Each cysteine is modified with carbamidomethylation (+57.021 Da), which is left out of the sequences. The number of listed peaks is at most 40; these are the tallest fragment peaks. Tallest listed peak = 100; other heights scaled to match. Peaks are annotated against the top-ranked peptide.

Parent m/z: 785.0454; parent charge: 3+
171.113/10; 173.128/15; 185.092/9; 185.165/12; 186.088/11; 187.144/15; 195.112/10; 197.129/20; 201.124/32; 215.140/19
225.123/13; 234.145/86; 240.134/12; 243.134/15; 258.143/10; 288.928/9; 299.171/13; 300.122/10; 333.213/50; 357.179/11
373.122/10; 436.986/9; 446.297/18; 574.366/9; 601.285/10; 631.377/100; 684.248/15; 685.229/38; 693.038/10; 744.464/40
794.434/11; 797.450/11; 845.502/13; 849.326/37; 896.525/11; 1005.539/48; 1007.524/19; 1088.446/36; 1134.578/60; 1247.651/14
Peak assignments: 171.113 -> int. LG | 173.128 -> int. SI-CO | 186.088 -> int. GQ | 201.124 -> int. SI | 215.140 -> y4-NH3++ | 225.123 -> b2-NH3+ | 234.145 -> y2+ | 240.134 -> int. LGS-H2O | 243.134 -> int. IE | 258.143 -> int. LGS | 299.171 -> int. LGQ | 333.213 -> y3+ | 357.179 -> b3+ | 446.297 -> y4+ | 631.377 -> y6+ | 684.248 -> b6-H2O+ | 685.229 -> b6-NH3+ | 744.464 -> y7+ | 845.502 -> y8+ | 849.326 -> b7+ | 1005.539 -> y9+ | 1088.446 -> b10-H2O+ | 1134.578 -> y10+ | 1247.651 -> y11+
Ranking:
  QLDDDDFLGSIECTLGQIVSK - 99%
Mods: only the fixed ones
Elemental formula: C100H161N25O38S
Calculated mass: 2352.1155 Da
Mass error: -0.5 ppm
Share of listed intensity explained: 79%
Cleavages seen: 11 of 20
Protein's organism: Nematostella vectensis
Precursor neutral mass: 2352.114 Da
Residues whose order the peaks leave open: Q1-D3, D4-F7, L8-S10, G16-Q17, S20-K21

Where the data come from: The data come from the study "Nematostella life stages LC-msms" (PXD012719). The specimen is from Nematostella vectensis. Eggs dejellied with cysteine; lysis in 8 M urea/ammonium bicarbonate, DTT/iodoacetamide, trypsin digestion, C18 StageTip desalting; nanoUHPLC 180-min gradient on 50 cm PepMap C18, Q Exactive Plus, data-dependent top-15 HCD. For digestion, trypsin was used. Precursors were fragmented using HCD.